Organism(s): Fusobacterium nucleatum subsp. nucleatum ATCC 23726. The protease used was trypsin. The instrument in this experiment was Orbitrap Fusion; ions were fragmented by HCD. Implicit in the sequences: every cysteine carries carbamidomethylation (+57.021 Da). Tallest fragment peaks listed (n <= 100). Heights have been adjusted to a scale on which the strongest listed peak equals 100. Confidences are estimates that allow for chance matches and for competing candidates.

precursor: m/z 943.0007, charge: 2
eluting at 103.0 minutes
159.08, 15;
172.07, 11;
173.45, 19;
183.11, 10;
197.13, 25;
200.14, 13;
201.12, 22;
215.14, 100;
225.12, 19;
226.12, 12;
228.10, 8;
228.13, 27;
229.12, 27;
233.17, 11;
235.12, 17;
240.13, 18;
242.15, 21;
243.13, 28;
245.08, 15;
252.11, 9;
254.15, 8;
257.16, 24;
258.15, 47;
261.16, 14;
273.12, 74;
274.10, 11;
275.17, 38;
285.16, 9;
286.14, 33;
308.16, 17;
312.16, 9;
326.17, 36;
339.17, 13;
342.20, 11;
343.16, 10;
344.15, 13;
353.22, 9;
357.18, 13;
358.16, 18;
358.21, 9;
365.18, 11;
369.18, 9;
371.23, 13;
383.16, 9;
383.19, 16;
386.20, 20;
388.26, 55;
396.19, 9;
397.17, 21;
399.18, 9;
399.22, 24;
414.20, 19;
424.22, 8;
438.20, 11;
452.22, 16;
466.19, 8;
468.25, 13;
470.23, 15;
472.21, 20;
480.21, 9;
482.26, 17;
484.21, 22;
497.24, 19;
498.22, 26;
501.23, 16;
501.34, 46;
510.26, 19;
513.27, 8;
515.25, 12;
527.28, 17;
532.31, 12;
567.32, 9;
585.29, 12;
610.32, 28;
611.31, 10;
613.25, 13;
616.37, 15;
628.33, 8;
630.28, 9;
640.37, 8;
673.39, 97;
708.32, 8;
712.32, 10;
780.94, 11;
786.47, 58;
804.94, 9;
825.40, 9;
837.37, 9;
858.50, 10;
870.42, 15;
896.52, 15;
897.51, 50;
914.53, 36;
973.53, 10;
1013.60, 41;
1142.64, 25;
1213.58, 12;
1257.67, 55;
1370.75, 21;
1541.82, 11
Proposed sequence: EITGNLDEVQIGDILQK
Estimated confidence: 99%
Modifications: none; Intensity explained: 69%; Source protein: Tex-like protein N-terminal domain protein (HMPREF0397_1448, D5RE13); Stretches of unproven order: E1-I2, G4-N5, Q16-K17
Peak annotations: y2 (275.17), y3 (388.26), y4 (501.34), y5 (616.37), y6 (673.39), y7 (786.47), y8 (914.53), y9 (1013.60), y10 (1142.64), y11 (1257.67), y12 (1370.75), y14 (1541.82), b2 (243.13), b5 (515.25), b6 (628.33), y2-18 (257.16), y2-17 (258.15), y3-17 (371.23), y8-18 (896.52), y8-17 (897.51), b2-18 (225.12), b3-18 (326.17), b4-18 (383.19), b5-18 (497.24), b5-17 (498.22), b6-18 (610.32), a2 (215.14), int TG (159.08), int GN (172.07), int NL-28 (200.14), int LD-28 (201.12), int NL (228.13), int LD (229.12), int QI (242.15), int DE (245.08), int TGN (273.12), int GNL (285.16), int IGD (286.14), int EVQ-18 (339.17), int DIL (342.20), int NLD (343.16), int DEV (344.15), int EVQ (357.18), int LDE (358.16), int ITGN (386.20), int IGDI (399.22), int QIGD (414.20), int NLDE (472.21)